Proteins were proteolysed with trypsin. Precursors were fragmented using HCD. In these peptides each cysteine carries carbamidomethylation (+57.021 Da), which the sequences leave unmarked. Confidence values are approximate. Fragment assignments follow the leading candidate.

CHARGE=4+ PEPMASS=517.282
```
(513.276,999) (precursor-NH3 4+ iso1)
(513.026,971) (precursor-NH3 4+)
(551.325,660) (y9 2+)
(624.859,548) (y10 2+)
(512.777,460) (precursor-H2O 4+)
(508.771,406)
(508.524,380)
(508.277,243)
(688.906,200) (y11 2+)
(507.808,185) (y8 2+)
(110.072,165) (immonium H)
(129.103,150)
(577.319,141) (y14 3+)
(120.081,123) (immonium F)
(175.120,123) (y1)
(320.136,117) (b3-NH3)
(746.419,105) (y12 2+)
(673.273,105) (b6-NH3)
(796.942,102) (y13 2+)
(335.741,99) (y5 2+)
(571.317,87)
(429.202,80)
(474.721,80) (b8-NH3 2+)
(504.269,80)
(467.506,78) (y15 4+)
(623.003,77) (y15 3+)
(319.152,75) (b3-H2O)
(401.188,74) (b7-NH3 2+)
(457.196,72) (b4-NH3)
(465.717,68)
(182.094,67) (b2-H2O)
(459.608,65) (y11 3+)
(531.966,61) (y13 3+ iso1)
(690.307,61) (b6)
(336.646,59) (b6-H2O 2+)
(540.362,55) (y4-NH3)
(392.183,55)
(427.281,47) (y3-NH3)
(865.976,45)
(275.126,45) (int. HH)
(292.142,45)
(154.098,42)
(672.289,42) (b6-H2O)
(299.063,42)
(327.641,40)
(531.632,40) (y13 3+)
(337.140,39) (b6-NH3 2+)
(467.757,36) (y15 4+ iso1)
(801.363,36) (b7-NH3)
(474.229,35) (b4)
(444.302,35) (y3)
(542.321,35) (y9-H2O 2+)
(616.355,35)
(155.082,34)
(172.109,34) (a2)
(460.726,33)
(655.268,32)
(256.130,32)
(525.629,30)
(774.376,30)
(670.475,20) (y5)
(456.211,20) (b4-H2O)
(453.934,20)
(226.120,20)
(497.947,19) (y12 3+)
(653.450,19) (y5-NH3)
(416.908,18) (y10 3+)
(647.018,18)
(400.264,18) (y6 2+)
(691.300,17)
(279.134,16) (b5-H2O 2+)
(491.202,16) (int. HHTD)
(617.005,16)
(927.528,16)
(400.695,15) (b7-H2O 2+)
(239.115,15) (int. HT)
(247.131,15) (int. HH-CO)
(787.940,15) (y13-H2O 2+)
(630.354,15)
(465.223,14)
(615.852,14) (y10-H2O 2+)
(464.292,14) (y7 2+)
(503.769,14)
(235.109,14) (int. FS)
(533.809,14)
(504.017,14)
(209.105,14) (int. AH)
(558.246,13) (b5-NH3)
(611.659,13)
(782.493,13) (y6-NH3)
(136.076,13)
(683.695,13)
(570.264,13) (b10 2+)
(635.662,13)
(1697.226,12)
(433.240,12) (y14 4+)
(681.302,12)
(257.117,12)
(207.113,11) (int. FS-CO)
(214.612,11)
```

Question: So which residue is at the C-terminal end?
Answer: Arginine [R].

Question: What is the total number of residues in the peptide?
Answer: Residues: 17.

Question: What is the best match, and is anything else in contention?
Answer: QAHHTDKFSSQELILRR - 99%